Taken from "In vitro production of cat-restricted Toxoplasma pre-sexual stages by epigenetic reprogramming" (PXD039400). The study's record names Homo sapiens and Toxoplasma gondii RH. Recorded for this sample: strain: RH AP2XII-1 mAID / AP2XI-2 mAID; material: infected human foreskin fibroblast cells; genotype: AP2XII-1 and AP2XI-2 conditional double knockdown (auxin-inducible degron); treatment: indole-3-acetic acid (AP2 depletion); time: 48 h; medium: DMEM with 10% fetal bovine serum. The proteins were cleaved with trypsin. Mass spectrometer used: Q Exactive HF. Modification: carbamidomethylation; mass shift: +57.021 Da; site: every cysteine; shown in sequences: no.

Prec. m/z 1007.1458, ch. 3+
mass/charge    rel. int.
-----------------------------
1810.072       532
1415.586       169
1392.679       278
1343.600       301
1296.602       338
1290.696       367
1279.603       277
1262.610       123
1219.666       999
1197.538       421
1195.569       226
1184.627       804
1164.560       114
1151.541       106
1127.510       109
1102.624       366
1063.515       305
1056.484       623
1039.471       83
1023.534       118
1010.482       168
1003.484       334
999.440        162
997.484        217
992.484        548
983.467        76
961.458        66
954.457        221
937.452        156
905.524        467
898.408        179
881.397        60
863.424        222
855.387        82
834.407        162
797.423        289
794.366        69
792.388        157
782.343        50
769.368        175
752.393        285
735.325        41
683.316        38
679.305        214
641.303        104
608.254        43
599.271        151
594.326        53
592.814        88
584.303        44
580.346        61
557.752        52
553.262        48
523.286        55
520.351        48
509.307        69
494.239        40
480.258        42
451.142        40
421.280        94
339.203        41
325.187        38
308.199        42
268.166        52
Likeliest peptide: ALTGHSQCVQDVVINSDGQFALSGSWDK 90%
Chemical formula: C129H199N37O45S
Precursor mass error: +0.5 ppm
Backbone bonds with an ion: 11 of 27
Protein match: Guanine nucleotide-binding protein (BN1205_037410, A0A0F7VB49)
Residues: 63-90
Taxon: Toxoplasma gondii
Observed mass: 3018.416 Da
Peak assignments:
- y6, 679.305
- y7, 792.388
- y8, 863.424
- y9, 1010.482
- y11, 1195.569
- y27+++, 983.467
- b5, 480.258
- b8, 855.387
- b9, 954.457
- b11, 1197.538
- b11++, 599.271
- b12, 1296.602
- y9-H2O, 992.484
- b3-H2O, 268.166
- b4-H2O, 325.187